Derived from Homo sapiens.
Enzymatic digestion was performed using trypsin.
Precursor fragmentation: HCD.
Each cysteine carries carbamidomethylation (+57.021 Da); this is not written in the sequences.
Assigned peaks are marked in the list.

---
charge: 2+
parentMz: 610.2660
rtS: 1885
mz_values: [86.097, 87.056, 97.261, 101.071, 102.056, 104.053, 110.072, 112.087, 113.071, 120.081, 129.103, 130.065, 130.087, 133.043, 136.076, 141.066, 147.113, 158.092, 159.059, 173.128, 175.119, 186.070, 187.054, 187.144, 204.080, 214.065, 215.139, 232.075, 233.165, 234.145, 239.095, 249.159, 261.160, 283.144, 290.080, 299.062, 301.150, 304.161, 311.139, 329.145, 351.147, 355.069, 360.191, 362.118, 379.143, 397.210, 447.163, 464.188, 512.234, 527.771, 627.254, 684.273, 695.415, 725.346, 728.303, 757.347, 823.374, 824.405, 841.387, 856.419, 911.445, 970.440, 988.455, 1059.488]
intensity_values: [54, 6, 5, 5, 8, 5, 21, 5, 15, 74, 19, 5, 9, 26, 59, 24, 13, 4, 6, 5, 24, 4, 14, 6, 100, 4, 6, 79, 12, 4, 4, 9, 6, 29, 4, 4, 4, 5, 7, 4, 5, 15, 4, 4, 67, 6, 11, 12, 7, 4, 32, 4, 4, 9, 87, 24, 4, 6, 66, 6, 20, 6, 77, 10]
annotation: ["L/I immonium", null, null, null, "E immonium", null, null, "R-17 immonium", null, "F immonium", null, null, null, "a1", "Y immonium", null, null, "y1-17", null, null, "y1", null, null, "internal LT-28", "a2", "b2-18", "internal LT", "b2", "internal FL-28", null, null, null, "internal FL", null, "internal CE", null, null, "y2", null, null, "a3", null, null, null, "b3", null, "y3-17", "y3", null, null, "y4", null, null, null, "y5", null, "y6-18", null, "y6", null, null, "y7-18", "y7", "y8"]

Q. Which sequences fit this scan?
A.
- CAFLTYCER (prob. 99%)

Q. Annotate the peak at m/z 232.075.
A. The ion at m/z 232.075 is b2, corresponding to the first 2 residues (CA), charge 1+.